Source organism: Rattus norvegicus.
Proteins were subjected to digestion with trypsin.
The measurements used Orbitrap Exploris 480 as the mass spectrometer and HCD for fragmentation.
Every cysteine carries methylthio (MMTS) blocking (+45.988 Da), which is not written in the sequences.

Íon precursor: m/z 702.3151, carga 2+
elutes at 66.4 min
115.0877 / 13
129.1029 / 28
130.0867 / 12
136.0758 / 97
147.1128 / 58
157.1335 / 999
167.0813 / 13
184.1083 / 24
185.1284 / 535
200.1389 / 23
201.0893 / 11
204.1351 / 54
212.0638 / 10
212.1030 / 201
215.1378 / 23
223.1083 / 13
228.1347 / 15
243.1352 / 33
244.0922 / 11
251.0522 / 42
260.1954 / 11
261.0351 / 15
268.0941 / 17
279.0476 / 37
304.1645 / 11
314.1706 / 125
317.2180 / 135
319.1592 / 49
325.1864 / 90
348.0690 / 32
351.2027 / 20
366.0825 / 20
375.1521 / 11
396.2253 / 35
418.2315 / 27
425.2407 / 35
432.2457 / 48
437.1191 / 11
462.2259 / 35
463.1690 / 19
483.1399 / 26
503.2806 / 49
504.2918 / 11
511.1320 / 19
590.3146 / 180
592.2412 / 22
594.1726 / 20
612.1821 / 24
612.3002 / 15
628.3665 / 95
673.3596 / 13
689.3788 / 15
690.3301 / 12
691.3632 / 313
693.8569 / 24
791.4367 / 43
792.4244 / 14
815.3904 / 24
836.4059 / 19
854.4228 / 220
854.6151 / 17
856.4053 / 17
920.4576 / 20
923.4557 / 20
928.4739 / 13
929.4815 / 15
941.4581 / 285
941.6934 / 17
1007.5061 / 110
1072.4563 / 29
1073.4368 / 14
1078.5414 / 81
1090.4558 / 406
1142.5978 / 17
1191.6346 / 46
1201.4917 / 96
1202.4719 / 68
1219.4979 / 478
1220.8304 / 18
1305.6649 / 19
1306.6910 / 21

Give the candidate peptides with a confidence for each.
{"AIECSYTSADGLK": 0.99}

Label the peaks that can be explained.
  157.1335 a2
  185.1284 b2
  1219.4979 y11
  1090.4558 y10
  691.3632 y7
  941.4581 y9
  854.4228 y8
  590.3146 y6
  317.2180 y3
  314.1706 b3
  136.0758 imm Y
  1201.4917 y11-18
  1202.4719 y11-17
  147.1128 y1
  503.2806 y5
  432.2457 y4
  251.0522 int. EC-28
  279.0476 int. EC
  462.2259 y9-18(2+)
  243.1352 int. IE
  129.1029 y1-18
  215.1378 int. IE-28
  923.4557 y9-18
  463.1690 b4
  261.0351 int. EC-18
  1073.4368 y10-17
  130.0867 y1-17
  375.1521 int. TSAD
  244.0922 int. ADG
  260.1954 y2

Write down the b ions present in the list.
b2, b3 and b4.

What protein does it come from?
7-dehydrocholesterol reductase (Dhcr7, Q9Z2Z8), residues 373 to 385.

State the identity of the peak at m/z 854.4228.
The identity of the m/z 854.4228 peak is y8: the last 8 residues (YTSADGLK), charge 1+.